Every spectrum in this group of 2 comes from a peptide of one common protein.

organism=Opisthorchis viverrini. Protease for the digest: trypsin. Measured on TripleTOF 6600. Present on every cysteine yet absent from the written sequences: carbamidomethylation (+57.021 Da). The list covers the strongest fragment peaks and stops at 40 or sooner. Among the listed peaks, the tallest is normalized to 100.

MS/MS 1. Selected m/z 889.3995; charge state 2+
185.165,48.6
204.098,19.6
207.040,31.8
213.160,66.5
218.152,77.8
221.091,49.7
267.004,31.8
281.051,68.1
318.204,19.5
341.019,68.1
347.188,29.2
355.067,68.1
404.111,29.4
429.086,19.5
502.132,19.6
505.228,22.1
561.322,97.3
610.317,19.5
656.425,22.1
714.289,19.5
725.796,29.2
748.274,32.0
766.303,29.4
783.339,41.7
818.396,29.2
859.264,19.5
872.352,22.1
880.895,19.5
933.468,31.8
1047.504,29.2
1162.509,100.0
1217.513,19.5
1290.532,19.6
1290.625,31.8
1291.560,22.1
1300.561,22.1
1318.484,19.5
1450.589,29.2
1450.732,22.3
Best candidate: VLDCQDNDQETLEAK [99%]
Ion assignments: y2+ (218.15), y3+ (347.19), y5+ (561.32), y8+ (933.47), y9+ (1047.50), y10+ (1162.51), y12+ (1450.59), y12++ (725.80), b2+ (213.16), b6-NH3+ (714.29), a2+ (185.17), precursor-NH3++ (880.90)

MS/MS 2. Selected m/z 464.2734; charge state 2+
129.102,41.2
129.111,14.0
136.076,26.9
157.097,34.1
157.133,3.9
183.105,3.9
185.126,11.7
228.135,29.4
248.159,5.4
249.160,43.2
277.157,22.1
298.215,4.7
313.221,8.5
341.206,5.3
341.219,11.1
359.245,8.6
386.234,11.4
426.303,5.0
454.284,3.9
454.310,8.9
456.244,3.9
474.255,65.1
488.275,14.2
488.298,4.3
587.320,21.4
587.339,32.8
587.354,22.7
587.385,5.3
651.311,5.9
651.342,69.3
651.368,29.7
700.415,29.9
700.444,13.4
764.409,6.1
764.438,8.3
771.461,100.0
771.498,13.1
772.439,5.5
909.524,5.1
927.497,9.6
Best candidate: GVALLPETK [90%]
Ion assignments: y2+ (248.16), y4+ (474.26), y5+ (587.34), y6+ (700.42), y7+ (771.46), y7++ (386.23), b2+ (157.10), b3+ (228.14), b4+ (341.22), b5+ (454.31), y4-H2O+ (456.24), a2+ (129.10), a4+ (313.22)

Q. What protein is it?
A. Regulator of microtubule dynamics protein 1 (T265_02268, A0A074ZZQ7).

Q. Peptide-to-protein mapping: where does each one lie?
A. GVALLPETK (51-59), VLDCQDNDQETLEAK (169-183).

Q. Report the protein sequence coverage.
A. A total of 24 of 193 residues (12%).